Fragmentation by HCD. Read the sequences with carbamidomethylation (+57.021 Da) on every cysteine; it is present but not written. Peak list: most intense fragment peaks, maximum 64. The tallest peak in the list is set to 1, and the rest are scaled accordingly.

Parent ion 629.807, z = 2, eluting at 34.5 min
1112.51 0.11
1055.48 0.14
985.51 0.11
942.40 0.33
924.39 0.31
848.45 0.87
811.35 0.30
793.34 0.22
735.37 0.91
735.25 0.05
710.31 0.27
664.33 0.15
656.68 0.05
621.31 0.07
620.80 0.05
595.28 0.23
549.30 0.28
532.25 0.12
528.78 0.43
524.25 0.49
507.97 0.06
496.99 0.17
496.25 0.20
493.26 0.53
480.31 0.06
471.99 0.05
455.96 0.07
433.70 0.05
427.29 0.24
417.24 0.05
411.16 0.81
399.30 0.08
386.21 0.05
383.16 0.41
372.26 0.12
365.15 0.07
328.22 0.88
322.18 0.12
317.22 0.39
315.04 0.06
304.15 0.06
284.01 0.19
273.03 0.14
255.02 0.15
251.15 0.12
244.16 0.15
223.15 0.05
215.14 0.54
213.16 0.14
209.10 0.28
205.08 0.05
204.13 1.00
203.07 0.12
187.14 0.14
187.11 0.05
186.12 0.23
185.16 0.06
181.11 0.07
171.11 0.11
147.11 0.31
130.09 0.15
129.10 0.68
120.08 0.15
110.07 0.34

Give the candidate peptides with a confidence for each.
SDAHLADTMIGK (prob. 99%)

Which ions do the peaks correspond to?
[(147.11, "y1+"), (204.13, "y2+"), (317.22, "y3+"), (549.30, "y5+"), (664.33, "y6+"), (735.37, "y7+"), (848.45, "y8+"), (985.51, "y9+"), (493.26, "y9++"), (528.78, "y10++"), (203.07, "b2+"), (411.16, "b4+"), (524.25, "b5+"), (595.28, "b6+"), (710.31, "b7+"), (811.35, "b8+"), (942.40, "b9+"), (1055.48, "b10+"), (129.10, "y1-H2O+"), (130.09, "y1-NH3+"), (186.12, "y2-H2O+"), (187.11, "y2-NH3+"), (793.34, "b8-H2O+"), (924.39, "b9-H2O+"), (383.16, "a4+"), (496.25, "a5+"), (620.80, "p-H2O++"), (171.11, "int(IG)"), (181.11, "int(AH-CO)"), (209.10, "int(AH)"), (223.15, "int(HL-CO)"), (251.15, "int(HL)"), (322.18, "int(AHL)"), (110.07, "Imm-H")]

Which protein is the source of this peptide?
Spindlin-1 (SPIN1, Q9Y657), residues 124 to 135.